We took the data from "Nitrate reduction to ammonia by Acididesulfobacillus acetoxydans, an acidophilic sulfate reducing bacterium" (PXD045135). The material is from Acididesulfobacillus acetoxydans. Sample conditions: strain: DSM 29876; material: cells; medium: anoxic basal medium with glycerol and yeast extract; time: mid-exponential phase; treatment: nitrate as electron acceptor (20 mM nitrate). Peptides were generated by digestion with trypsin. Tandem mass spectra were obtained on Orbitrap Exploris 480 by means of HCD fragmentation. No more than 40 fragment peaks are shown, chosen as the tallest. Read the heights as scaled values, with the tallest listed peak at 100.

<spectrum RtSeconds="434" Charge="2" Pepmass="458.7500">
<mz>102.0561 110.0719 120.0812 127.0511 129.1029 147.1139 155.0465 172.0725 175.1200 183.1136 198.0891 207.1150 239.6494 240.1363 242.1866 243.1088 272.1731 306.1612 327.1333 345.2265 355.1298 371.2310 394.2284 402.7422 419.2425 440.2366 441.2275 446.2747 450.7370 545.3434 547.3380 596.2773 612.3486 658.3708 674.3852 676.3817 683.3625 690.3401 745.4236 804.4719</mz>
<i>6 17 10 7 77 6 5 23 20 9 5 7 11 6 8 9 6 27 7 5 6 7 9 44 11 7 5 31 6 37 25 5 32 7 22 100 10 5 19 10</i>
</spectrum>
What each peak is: 545.3434 (y5), 446.2747 (y4), 172.0725 (b2), 674.3852 (y6), 175.1200 (y1), 745.4236 (y7), 243.1088 (b3), 102.0561 (imm(E)), 355.1298 (b4-NH3), 155.0465 (b2-NH3), 345.2265 (y3)
Plausible peptides:
  GNAEVTVAR (near certain)
Mods: none | Formula: C37H65N13O14 | Calculated monoisotopic mass: 915.4774 Da | Share of listed intensity explained: 27% | Backbone bonds with an ion: 6 of 8 | Protein match: Protein FdrA (DEACI_1599, A0A8S0XB95) | Position in protein: 290-298 | Species: Acididesulfobacillus acetoxydans
Likely co-fragmented peptide: LKEKFPR (2+, m/z 459.28): 242.1866 (b2), 272.1731 (y2), 371.2310 (b3), 419.2425 (y3), 547.3380 (y4), 676.3817 (y5), 804.4719 (y6)